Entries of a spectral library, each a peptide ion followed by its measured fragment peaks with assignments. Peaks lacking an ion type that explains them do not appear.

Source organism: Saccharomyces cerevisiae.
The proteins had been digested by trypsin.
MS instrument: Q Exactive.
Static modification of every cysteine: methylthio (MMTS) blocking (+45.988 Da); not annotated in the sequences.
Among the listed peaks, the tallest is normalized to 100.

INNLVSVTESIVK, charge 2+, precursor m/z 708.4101
862.484(100%) = y8
342.176(99%) = b3
961.552(83%) = y9
228.134(74%) = b2
676.389(28%) = y6
200.139(25%) = a2
446.294(21%) = y4
229.093(21%) = int(NN)
129.102(20%) = y1-H2O
427.266(20%) = a4
1188.685(18%) = y11
325.150(18%) = b3-NH3
455.258(16%) = b4
1074.635(14%) = y10
147.113(13%) = y1
246.180(13%) = y2
183.112(12%) = int(VT-H2O)
327.202(10%) = int(NLV)
130.086(10%) = y1-NH3
211.107(9%) = b2-NH3
575.337(8%) = y5
441.244(8%) = int(NNLV)
201.122(8%) = int(VT)
173.128(8%) = int(VT-CO)
330.167(6%) = int(VTE)
314.182(4%) = a3
Chance of being right: 0.99

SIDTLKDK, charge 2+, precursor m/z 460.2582
173.128(100%) = a2
719.390(38%) = y6
86.097(37%) = immonium L/I
129.102(33%) = y1-H2O
201.123(14%) = b2
147.112(14%) = y1
84.081(12%) = immonium K-NH3
604.365(10%) = y5
390.234(9%) = y3
701.379(6%) = y6-H2O
503.316(6%) = y4
262.140(5%) = y2
130.086(5%) = y1-NH3
242.185(4%) = int(LK)
217.081(4%) = int(DT)
372.222(3%) = y3-H2O
316.150(2%) = b3
416.740(1%) = y7 2+
458.259(1%) = int(DTLK)
244.128(1%) = y2-H2O
417.197(1%) = b4
Chance of being right: 0.99